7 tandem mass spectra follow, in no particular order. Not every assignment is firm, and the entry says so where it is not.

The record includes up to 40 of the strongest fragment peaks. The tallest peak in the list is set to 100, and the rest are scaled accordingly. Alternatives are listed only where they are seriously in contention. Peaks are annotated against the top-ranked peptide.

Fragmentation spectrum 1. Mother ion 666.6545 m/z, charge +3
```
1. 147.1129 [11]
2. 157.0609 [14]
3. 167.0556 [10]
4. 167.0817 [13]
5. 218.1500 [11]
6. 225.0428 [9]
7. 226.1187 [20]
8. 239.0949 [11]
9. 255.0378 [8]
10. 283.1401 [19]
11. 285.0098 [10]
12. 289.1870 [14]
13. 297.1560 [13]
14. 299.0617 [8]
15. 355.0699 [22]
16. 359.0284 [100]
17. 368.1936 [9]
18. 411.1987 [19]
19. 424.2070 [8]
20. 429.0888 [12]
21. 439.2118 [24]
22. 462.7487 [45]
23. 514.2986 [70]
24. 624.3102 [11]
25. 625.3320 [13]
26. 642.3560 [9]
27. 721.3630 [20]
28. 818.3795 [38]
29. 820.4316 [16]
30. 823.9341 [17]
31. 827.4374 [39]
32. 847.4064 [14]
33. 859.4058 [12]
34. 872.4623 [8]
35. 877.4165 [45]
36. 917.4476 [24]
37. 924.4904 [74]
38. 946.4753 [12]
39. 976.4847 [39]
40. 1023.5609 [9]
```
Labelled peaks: 147.1129 y1 +K, 218.1500 y2 +A, 289.1870 y3 +A, 514.2986 y5 +PQ, 642.3560 y6 +Q, 827.4374 y8 +GQ, 924.4904 y9 +P, 462.7487 y9++, 1023.5609 y10 +V, 823.9341 y16++, 872.4623 y17++ +P, 255.0378 b2 +SS[Phospho], 625.3320 y6-NH3, 157.0609 b2-H3PO4, 877.4165 b9-H3PO4, 439.2118 b9-H3PO4++, 976.4847 b10-H3PO4, 226.1187 internal QP, 283.1401 internal PGQ, 297.1560 internal PQA, 368.1936 internal PQAA, 411.1987 internal PGQQ
Peptide candidates:
1) SS[Phospho]PSARPPDVPGQQPQAAK [likely, 75%]
2) S[Phospho]SPSARPPDVPGQQPQAAK [long shot, 25%]
The fragments leave the site open.

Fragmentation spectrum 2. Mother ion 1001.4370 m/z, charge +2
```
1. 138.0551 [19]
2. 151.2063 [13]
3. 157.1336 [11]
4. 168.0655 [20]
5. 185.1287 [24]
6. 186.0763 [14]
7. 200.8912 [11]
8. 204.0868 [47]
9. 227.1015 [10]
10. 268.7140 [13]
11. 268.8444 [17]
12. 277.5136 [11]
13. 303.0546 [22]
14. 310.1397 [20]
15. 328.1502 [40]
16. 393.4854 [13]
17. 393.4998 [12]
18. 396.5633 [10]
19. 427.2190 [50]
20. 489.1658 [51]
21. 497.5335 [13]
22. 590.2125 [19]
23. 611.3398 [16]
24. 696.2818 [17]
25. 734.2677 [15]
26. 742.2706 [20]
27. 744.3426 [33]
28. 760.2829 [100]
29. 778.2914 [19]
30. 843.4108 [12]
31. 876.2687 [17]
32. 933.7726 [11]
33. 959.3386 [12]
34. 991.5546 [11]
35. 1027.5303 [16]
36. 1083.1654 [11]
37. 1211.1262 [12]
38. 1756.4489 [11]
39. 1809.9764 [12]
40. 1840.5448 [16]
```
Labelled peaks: 876.2687 y7, 185.1287 b2 +LA, 611.3398 b6, 1027.5303 b10, 778.2914 y7-H3PO4, 157.1336 a2
Peptide candidates:
1) LAVPTEVSTEVPEM[Oxidation]DTS[Phospho]T [long shot, 35%]
2) LAVPTEVSTEVPEM[Oxidation]DT[Phospho]ST [long shot, 20%]
3) LAVPTEVSTEVPEM[Oxidation]DTST[Phospho] [long shot, 5%]
The fragments leave the site open.

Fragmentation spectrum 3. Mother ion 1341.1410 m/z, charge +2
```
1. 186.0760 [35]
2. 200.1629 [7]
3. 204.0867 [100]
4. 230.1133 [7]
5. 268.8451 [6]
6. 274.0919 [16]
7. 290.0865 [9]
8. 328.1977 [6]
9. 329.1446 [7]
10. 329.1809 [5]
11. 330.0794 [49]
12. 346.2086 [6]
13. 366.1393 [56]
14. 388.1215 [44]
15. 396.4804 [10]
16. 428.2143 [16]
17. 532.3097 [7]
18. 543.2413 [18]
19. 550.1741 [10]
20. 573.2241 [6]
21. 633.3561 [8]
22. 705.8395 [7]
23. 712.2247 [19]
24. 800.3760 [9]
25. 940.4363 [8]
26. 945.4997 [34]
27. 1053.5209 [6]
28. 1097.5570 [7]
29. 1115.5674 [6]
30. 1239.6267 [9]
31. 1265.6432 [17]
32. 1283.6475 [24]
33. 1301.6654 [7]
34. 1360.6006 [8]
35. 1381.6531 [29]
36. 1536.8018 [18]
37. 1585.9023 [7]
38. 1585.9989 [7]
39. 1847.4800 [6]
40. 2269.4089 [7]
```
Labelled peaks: 346.2086 y3 +QAK, 532.3097 y5 +SV, 633.3561 y6 +T, 945.4997 y9 +PQS, 230.1133 b2 +TQ, 328.1977 y3-H2O, 329.1809 y3-NH3, 1115.5674 y11-H3PO4, 1283.6475 y13-H3PO4, 329.1446 internal PSSG, 428.2143 internal PSSGV, 543.2413 internal PSSGVD
Peptide candidates:
1) TQPSSGVDSAVGTLPATS[Phospho]PQSTSVQAK [likely, 80%]
2) TQPSSGVDSAVGTLPAT[Phospho]SPQSTSVQAK [long shot, 10%]
The fragments leave the site open.

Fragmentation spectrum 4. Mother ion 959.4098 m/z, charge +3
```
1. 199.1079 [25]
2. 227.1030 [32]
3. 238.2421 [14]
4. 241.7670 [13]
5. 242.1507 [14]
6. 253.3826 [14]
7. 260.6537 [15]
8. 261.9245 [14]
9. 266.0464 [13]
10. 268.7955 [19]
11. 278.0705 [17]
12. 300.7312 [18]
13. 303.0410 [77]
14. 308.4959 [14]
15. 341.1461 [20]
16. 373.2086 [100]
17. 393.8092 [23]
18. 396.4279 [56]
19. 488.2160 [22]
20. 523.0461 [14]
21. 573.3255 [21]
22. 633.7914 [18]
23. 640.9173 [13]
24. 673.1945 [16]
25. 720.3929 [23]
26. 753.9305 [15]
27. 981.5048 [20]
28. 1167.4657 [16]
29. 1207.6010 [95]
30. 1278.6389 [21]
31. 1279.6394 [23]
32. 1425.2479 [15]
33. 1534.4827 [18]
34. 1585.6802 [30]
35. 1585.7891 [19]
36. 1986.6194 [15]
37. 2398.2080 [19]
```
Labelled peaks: 373.2086 y3 +PEK, 573.3255 y5 +SL, 720.3929 y6 +F, 981.5048 y8 +NF, 1207.6010 y10 +PE, 1278.6389 y11 +A, 242.1507 b2 +QI, 341.1461 internal PEN, 488.2160 internal PENF, 1279.6394 y11 M+1
Peptide candidates:
1) QITQEEDDS[Phospho]DEEVAPENFFSLPEK [toss-up, 60%]
2) QIT[Phospho]QEEDDSDEEVAPENFFSLPEK [long shot, 30%]
The fragments leave the site open.

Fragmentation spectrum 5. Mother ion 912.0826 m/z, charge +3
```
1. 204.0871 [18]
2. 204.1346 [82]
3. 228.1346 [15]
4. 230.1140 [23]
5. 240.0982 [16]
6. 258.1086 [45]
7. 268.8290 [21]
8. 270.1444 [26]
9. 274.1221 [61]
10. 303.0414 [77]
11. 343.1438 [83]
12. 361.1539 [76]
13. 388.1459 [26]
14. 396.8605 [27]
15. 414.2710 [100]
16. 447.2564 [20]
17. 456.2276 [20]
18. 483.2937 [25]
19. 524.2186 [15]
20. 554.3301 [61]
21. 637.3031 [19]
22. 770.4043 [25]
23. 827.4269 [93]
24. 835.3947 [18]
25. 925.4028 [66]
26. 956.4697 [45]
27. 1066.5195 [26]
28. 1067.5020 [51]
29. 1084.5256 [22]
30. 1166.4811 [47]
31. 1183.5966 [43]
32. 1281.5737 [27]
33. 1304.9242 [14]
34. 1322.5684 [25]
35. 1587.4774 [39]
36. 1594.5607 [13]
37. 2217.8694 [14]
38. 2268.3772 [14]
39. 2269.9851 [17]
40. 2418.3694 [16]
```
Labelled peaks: 204.1346 y2 +GK, 414.2710 y4 +PI, 925.4028 y9, 1281.5737 y12 +VQE, 274.1221 b2 +IC[Carbamidomethyl], 361.1539 b3 +S, 637.3031 b5 +IY, 483.2937 y5-H3PO4, 554.3301 y6-H3PO4, 770.4043 y8-H3PO4, 827.4269 y9-H3PO4, 956.4697 y10-H3PO4, 1084.5256 y11-H3PO4, 1183.5966 y12-H3PO4, 343.1438 b3-H2O, 456.2276 b4-H2O, 1322.5684 b12-H2O, 228.1346 internal VQ, 230.1140 internal TQ, 240.0982 internal QE-H2O, 258.1086 internal QE, 388.1459 internal SGEN, 524.2186 internal C[Carbamidomethyl]SIY
Peptide candidates:
1) IC[Carbamidomethyl]SIYTQSGENSLVQEGSEAS[Phospho]PIGK [near certain, 99%]
Mods: carbamidomethylation on C2 and phosphorylation on S21
Monoisotopic mass: 2733.2205 Da
Precursor error: +2.0 ppm

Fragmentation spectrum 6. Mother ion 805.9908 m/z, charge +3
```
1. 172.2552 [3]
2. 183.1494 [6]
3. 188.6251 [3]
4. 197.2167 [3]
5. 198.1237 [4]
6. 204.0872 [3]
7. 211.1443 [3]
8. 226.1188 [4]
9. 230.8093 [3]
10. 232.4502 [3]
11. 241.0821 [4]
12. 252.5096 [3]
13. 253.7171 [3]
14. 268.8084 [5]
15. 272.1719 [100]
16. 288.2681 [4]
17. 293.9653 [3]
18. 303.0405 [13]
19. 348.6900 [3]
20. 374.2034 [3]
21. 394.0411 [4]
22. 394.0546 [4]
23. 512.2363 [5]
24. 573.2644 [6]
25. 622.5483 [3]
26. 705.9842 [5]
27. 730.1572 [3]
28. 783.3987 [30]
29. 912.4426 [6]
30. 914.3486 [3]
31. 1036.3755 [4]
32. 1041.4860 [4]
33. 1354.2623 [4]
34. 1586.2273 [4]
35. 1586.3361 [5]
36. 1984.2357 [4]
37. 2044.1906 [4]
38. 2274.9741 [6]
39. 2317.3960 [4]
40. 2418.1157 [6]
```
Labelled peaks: 272.1719 y2 +PR, 573.2644 y5 +GED, 783.3987 y7 +PL, 912.4426 y8 +E, 1041.4860 y9 +E, 512.2363 y9-H2O++, 226.1188 b3-H2O, 183.1494 internal PL-CO, 211.1443 internal PL
Peptide candidates:
1) GSVSDC[Carbamidomethyl]SDGTS[Phospho]ELEEPLGEDPR [long shot, 20%]
2) GSVSDC[Carbamidomethyl]S[Phospho]DGTSELEEPLGEDPR [long shot, 15%]
3) GSVS[Phospho]DC[Carbamidomethyl]SDGTSELEEPLGEDPR [long shot, 10%]
4) GS[Phospho]VSDC[Carbamidomethyl]SDGTSELEEPLGEDPR [long shot, 10%]
The fragments leave the site open.

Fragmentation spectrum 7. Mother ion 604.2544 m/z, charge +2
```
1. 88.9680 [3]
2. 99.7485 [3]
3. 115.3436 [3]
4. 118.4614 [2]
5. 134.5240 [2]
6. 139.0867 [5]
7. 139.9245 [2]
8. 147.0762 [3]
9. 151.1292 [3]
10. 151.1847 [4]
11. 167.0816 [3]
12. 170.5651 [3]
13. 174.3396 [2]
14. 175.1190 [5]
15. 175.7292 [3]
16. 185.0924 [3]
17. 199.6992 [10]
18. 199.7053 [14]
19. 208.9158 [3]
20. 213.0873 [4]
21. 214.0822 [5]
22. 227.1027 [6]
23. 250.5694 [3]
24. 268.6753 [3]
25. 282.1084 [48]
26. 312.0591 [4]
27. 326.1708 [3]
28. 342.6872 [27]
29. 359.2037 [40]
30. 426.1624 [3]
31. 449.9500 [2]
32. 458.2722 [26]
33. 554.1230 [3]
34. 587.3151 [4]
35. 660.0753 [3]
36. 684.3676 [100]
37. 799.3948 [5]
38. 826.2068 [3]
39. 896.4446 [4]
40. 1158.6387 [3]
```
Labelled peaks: 175.1190 y1 +R, 359.2037 y3 +PS, 458.2722 y4 +V, 587.3151 y5 +E, 684.3676 y6 +P, 342.6872 y6++, 799.3948 y7 +D, 896.4446 y8 +P, 312.0591 b3 +SGS[Phospho], 214.0822 b3-H3PO4, 426.1624 b5-H3PO4, 167.0816 internal PS-H2O, 185.0924 internal PS, 213.0873 internal PD, 227.1027 internal PE, 326.1708 internal PEV
Peptide candidates:
1) SGS[Phospho]PDPEVPSR [very likely, 95%]
2) S[Phospho]GSPDPEVPSR [long shot, 5%]
The fragments leave the site open.
Mods: phosphorylation on S3
Monoisotopic mass: 1206.4918 Da
Precursor error: +2.0 ppm

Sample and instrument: Sample organism: Homo sapiens. Anti-HA immunoprecipitation of HA-RelA from U2OS lysates, trypsin digestion, TiO2 phosphopeptide enrichment; nanoLC C18 80 min gradient on Q Exactive HF, DDA top 10; Progenesis QI label-free, MASCOT/Proteome Discoverer search. Experimental condition: strain: U2OS expressing HA-RelA; material: HA-RelA immunoprecipitate from cell lysate; genotype: stable HA-RelA expression; extract: TiO2 phosphopeptide enrichment; medium: DMEM with 10% fetal bovine serum. Digested with trypsin. Data were collected with CID fragmentation on Q Exactive HF.